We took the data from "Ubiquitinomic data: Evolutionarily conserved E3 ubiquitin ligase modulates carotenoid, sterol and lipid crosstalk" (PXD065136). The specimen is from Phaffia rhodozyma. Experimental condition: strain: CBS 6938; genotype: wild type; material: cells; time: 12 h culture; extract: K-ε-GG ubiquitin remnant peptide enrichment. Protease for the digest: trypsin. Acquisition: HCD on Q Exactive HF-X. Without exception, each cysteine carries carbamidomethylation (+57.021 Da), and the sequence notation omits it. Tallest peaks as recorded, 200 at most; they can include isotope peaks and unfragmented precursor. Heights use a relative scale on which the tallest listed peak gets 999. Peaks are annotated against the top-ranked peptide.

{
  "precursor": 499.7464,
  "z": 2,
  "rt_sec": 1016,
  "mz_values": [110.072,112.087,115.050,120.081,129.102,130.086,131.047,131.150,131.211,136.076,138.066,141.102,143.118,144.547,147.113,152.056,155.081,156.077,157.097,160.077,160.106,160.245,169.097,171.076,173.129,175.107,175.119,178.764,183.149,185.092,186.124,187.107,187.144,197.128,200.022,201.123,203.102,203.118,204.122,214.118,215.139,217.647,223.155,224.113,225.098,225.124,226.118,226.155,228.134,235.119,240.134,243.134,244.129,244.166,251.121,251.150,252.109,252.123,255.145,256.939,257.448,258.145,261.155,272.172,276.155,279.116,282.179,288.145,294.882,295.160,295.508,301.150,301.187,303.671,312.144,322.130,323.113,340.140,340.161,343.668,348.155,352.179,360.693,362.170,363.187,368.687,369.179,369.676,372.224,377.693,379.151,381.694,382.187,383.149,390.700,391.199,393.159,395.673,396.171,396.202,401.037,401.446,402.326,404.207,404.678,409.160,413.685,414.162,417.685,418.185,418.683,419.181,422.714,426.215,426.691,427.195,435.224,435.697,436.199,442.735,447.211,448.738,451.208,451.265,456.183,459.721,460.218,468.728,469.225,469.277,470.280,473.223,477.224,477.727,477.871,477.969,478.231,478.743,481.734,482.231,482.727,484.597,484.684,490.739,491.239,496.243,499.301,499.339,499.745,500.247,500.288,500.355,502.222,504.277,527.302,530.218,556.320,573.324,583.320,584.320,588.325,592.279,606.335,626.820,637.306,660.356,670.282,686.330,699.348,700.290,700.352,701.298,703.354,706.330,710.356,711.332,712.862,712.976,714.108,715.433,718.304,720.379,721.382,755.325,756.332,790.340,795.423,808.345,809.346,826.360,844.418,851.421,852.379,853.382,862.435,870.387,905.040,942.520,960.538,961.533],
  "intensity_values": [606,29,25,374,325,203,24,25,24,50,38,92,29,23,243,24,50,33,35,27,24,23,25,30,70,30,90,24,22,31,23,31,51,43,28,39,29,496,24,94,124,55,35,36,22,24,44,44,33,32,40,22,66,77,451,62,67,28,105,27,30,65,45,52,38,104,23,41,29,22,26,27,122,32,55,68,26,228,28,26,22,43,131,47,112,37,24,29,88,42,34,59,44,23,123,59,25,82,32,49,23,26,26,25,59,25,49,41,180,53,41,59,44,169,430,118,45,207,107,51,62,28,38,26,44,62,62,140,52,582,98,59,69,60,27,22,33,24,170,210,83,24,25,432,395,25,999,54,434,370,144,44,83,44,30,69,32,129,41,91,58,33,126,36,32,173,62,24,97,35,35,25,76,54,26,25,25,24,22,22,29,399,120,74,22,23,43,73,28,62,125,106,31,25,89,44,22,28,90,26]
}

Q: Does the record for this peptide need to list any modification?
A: No, none to report.

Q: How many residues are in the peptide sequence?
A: The peptide is 9 residues long.

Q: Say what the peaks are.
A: immonium H at 110.072, immonium F at 120.081, y1-H2O at 129.102, y1-NH3 at 130.086, internal PA-CO at 141.102, y1 at 147.113, internal GP at 155.081, internal PA at 169.097, internal NH-CO at 224.113, internal PAG at 226.118, y2-H2O at 226.155, internal HP at 235.119, y2 at 244.166, a2 at 251.121, internal NH at 252.109, a2 iso1 at 252.123, b2 at 279.116, y6-NH3++ at 295.160, y3 at 301.187, y6++ at 303.671, y7-NH3++ at 352.179, y7++ at 360.693, y4 at 372.224, internal MNH at 383.149, b3 at 393.159, b8-H2O++ at 417.685, b8-H2O++ iso1 at 418.185, b8-H2O++ iso2 at 418.683, y8++ at 426.215, b8++ at 426.691, b8++ iso1 at 427.195, y5 at 469.277, y5 iso1 at 470.280, parent-H2O++ at 490.739, parent-H2O++ iso1 at 491.239, parent++ at 499.745, parent++ iso1 at 500.247, a4 at 502.222, b4 at 530.218, y6 at 606.335, y7-NH3 at 703.354, y7 at 720.379, y7 iso1 at 721.382, b7 at 755.325, b7 iso1 at 756.332, y8 at 851.421, b8 at 852.379, b8 iso1 at 853.382

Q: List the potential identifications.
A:
  FMNHPAGPK	99%

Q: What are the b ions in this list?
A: b2, b3, b4, b7 and b8.

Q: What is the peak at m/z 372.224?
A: What appears at m/z 372.224 is y4, namely the last 4 residues (AGPK), charge 1+.